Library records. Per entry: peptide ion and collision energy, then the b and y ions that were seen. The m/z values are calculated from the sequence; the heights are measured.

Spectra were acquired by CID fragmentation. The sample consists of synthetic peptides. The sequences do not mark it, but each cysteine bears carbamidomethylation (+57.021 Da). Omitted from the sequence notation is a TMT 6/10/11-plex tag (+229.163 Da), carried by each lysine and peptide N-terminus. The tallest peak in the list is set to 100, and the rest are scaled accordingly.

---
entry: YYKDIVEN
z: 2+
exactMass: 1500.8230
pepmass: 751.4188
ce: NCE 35
data:
  685.392: 100  # b7(2+)
  514.794: 85  # b4(2+)
  620.871: 39  # b6(2+)
  571.337: 28  # b5(2+)
  393.234: 5  # b1
  1109.604: 5  # y7
  1028.582: 4  # b4
  556.297: 3  # b2
  1141.666: 3  # b5
  1240.734: 3  # b6
  946.541: 2  # y6
  913.555: 1  # b3

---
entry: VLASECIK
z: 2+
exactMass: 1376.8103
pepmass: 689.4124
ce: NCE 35
data:
  1049.586: 100  # y7
  936.502: 83  # y6
  329.239: 79  # b1
  865.465: 76  # y5
  442.323: 71  # b2
  376.276: 63  # y1
  513.360: 56  # b3
  649.390: 55  # y3
  729.434: 38  # b5
  600.392: 29  # b4
  1002.549: 27  # b7
  889.465: 26  # b6
  778.433: 22  # y4
  489.360: 21  # y2
  433.236: 5  # y5(2+)

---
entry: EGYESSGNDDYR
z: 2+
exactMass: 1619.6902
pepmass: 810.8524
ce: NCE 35
data:
  1283.522: 100  # b10
  338.182: 80  # y2
  1168.496: 34  # b9
  708.340: 23  # b4
  453.209: 16  # y3
  913.365: 15  # y8
  1262.492: 12  # y11
  795.372: 10  # b5
  359.213: 8  # b1
  579.298: 8  # b3
  1446.586: 6  # b11
  416.234: 4  # b2
  739.301: 4  # y6
  882.404: 4  # b6
  1042.407: 4  # y9
  1053.469: 4  # b8
  826.333: 3  # y7
  939.426: 2  # b7
  1205.471: 2  # y10
  568.236: 1  # y4

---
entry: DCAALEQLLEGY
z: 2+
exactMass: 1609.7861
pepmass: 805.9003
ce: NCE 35
data:
  1130.571: 100  # b8
  889.429: 73  # b6
  1017.487: 67  # b7
  1243.655: 67  # b9
  760.386: 61  # b5
  722.372: 39  # y6
  647.302: 30  # b4
  481.229: 18  # y4
  851.415: 18  # y7
  368.145: 15  # y3
  594.313: 15  # y5
  964.499: 15  # y8
  576.265: 9  # b3
  1035.536: 6  # y9
  345.197: 3  # b1

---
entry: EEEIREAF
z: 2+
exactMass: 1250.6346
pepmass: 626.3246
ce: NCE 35
data:
  617.298: 100  # b3
  543.785: 50  # b7(2+)
  635.351: 34  # y5
  508.267: 22  # b6(2+)
  488.255: 17  # b2
  443.745: 15  # b5(2+)
  730.382: 10  # b4
  764.394: 7  # y6
  893.436: 7  # y7
  359.213: 6  # b1
  382.701: 3  # y6(2+)
  522.267: 3  # y4
  237.123: 1  # y2
  366.166: 1  # y3
  1015.526: 1  # b6

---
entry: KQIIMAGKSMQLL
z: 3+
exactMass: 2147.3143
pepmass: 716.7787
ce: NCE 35
data:
  471.331: 100  # b4(2+)
  414.789: 67  # b3(2+)
  572.370: 54  # b6(2+)
  952.575: 54  # b11(2+)
  358.247: 46  # b2(2+)
  536.851: 46  # b5(2+)
  587.428: 46  # b1
  888.546: 42  # b10(2+)
  823.026: 33  # b9(2+)
  1076.634: 33  # y8
  660.883: 29  # y10(2+)
  1005.596: 29  # y7
  1207.674: 25  # y9
  600.881: 21  # b7(2+)
  604.341: 17  # y9(2+)
  779.510: 17  # b8(2+)
  294.218: 12  # b1(2+)
  538.820: 12  # y8(2+)
  828.571: 12  # b3
  941.655: 12  # b4
  1320.758: 12  # y10
  591.317: 8  # y5
  948.575: 8  # y6
  1072.695: 8  # b5
  1009.117: 4  # b12(2+)
  1143.732: 4  # b6

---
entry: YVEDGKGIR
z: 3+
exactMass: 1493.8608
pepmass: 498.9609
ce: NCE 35
data:
  380.256: 100  # y5(2+)
  736.371: 33  # b4
  660.882: 20  # b8(2+)
  437.769: 17  # y6(2+)
  604.340: 17  # b7(2+)
  621.345: 8  # b3
  492.302: 5  # b2
  175.119: 4  # y1
  551.825: 3  # y8(2+)
  575.829: 3  # b6(2+)
  393.234: 2  # b1

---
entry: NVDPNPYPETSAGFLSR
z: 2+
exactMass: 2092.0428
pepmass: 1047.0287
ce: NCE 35
data:
  1535.749: 100  # y14
  558.308: 72  # b3
  1029.520: 15  # b7
  1064.537: 13  # y10
  769.404: 11  # b5
  1324.653: 11  # y12
  344.213: 7  # b1
  443.282: 6  # b2
  838.442: 6  # y8
  1650.776: 4  # y15
  655.361: 2  # b4
  768.378: 2  # y14(2+)
  1255.616: 2  # b9
  1718.822: 2  # b14
  1749.844: 2  # y16
  375.235: 1  # y3
  579.325: 1  # y5
  650.362: 1  # y6
  737.394: 1  # y7
  866.457: 1  # b6
  1227.600: 1  # y11
  1438.696: 1  # y13
  1918.938: 1  # b16

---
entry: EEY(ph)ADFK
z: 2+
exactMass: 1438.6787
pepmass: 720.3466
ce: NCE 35
data:
  523.344: 100  # y2
  917.349: 97  # b5
  359.213: 10  # b1
  488.255: 10  # b2
  1064.417: 10  # b6
  376.276: 8  # y1
  952.438: 8  # y5
  638.371: 4  # y3
  802.322: 4  # b4
  1081.480: 4  # y6
  709.408: 3  # y4
  731.285: 3  # b3

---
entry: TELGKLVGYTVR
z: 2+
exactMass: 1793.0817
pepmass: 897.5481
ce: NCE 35
data:
  667.922: 100  # y10(2+)
  1221.752: 86  # y9
  810.492: 85  # b11(2+)
  460.260: 74  # b2
  1334.836: 66  # y10
  1619.977: 66  # b11
  595.320: 64  # y5
  760.958: 60  # b10(2+)
  1199.776: 59  # b7
  732.443: 58  # y11(2+)
  710.434: 55  # b9(2+)
  694.388: 48  # y6
  1100.708: 46  # b6
  987.624: 41  # b5
  807.472: 39  # y7
  1419.861: 39  # b9
  600.392: 38  # b7(2+)
  331.218: 29  # b1
  1463.878: 29  # y11
  573.345: 24  # b3
  611.379: 23  # y9(2+)
  628.903: 22  # b8(2+)
  582.869: 19  # y8(2+)
  1520.909: 19  # b10
  550.858: 16  # b6(2+)
  1164.730: 15  # y8
  1256.798: 15  # b8
  538.298: 13  # y4
  375.235: 12  # y3
  630.366: 8  # b4
  274.187: 2  # y2

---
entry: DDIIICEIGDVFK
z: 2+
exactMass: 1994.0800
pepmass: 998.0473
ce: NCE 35
data:
  460.224: 100  # b2
  686.392: 98  # b4
  1196.618: 96  # y8
  622.413: 95  # y3
  1309.702: 94  # y9
  1373.682: 93  # b10
  799.476: 87  # b5
  825.952: 73  # y12(2+)
  794.461: 70  # y5
  573.308: 64  # b3
  1535.870: 63  # y11
  376.276: 56  # y1
  1201.634: 56  # b8
  1088.550: 54  # b7
  1422.786: 47  # y10
  907.545: 45  # y6
  1619.819: 43  # b12
  1650.897: 39  # y12
  523.344: 34  # y2
  1472.750: 32  # b11
  959.507: 27  # b6
  1036.588: 25  # y7
  737.440: 19  # y4
  345.197: 18  # b1
  1258.655: 14  # b9
  655.355: 4  # y9(2+)
  768.439: 3  # y11(2+)
  711.897: 2  # y10(2+)

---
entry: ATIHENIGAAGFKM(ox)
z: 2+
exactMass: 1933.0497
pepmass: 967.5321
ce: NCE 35
data:
  885.009: 100  # b13(2+)
  926.497: 80  # y7
  781.441: 27  # b5
  1008.568: 27  # b7
  1419.725: 27  # y11
  515.339: 20  # b3
  652.398: 20  # b4
  727.401: 20  # y4
  895.484: 20  # b6
  1207.663: 20  # b10
  402.255: 13  # b2
  798.438: 13  # y5
  869.475: 13  # y6
  1136.626: 13  # b9
  1153.624: 13  # y9
  1282.666: 13  # y10
  817.432: 7  # y13(2+)
  1039.581: 7  # y8
  1264.685: 7  # b11

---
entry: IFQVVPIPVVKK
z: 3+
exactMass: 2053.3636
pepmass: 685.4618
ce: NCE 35
data:
  514.865: 100  # y5(2+)
  619.934: 89  # y7(2+)
  816.518: 46  # b5
  1028.723: 44  # y5
  717.450: 38  # b4
  856.566: 32  # y11(2+)
  618.381: 27  # b3
  669.468: 25  # y8(2+)
  1238.860: 22  # y7
  719.002: 21  # y9(2+)
  1026.655: 18  # b7
  376.276: 17  # y1
  343.254: 15  # b1
  490.323: 14  # b2
  840.055: 12  # b11(2+)
  416.805: 10  # y3(2+)
  913.571: 10  # b6
  733.534: 9  # y2
  832.602: 9  # y3
  571.407: 5  # y6(2+)
  783.031: 5  # y10(2+)
  931.670: 4  # y4
  1141.807: 3  # y6
  367.270: 2  # y2(2+)
  1222.776: 2  # b9
  1337.928: 2  # y8
  466.339: 1  # y4(2+)